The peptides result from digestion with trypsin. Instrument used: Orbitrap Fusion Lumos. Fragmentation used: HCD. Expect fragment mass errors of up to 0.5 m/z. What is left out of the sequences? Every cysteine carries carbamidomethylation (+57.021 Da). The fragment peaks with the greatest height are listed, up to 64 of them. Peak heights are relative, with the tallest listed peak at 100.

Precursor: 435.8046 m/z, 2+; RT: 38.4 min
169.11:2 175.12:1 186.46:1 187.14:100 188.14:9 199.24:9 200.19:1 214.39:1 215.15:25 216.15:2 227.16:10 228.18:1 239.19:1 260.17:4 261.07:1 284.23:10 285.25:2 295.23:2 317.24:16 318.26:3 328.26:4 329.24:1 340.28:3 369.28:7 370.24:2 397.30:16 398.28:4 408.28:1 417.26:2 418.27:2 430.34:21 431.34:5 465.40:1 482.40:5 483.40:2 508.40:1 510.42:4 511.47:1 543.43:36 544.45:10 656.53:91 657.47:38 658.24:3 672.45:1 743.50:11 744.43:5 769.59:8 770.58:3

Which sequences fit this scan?
TLILLGIK (prob. 0.99)

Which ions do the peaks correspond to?
187.14: a_2
656.53: y_6
657.47: y_6 13C
543.43: y_5
215.15: b_2
430.34: y_4
317.24: y_3
544.45: y_5 13C
769.59: y_7
431.34: y_4 13C
260.17: y_2
328.26: b_3
770.58: y_7 13C

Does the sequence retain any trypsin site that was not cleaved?
Missed sites: 0.

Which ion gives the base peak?
m/z 187.14 represents a_2, namely the first 2 residues (TL), charge 1+, minus CO.

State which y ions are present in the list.
y2, y3, y4, y5, y6 and y7.